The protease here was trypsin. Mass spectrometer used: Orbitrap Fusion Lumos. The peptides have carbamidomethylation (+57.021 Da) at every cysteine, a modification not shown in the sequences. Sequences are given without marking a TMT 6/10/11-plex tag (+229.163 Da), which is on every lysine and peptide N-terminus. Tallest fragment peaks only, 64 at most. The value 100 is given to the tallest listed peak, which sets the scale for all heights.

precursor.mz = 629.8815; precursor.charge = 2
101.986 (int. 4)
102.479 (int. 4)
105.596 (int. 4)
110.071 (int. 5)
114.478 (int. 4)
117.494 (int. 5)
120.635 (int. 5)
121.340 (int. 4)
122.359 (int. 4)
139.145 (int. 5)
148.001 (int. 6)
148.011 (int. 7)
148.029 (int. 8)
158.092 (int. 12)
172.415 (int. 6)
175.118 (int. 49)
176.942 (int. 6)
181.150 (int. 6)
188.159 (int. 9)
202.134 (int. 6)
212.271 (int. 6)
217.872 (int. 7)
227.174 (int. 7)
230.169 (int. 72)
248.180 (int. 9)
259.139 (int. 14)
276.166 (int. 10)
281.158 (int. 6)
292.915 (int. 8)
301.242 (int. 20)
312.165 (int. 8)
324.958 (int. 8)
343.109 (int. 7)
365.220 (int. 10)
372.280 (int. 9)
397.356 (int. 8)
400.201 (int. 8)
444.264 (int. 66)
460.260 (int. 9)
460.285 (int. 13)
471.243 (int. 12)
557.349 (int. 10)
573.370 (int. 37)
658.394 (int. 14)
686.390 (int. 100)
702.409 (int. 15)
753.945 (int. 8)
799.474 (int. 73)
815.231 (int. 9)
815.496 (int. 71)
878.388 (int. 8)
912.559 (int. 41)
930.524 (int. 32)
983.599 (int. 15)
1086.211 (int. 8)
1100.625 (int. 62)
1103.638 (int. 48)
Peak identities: 175.118 [y1 +R]; 276.166 [y2 +T]; 460.285 [y4 +LA]; 573.370 [y5 +L]; 702.409 [y6 +E]; 815.496 [y7 +I]; 930.524 [y8 +D]; 444.264 [b2 +VD]; 557.349 [b3 +I]; 686.390 [b4 +E]; 799.474 [b5 +L]; 912.559 [b6 +L]; 983.599 [b7 +A]; 158.092 [y1-NH3]; 259.139 [y2-NH3]; 301.242 [a1]; 658.394 [a4]; 227.174 [int. LL]; 471.243 [int. DIEL]; 230.169 [whole tag]
Plausible peptides:
* VDIELLATR (99%)
PTMs: only the fixed ones | Molecular formula: C53[13C]4H100N13[15N]O17 | Theoretical neutral mass: 1257.7495 Da | Error: -0.9 ppm | Backbone bonds with an ion: 8 of 8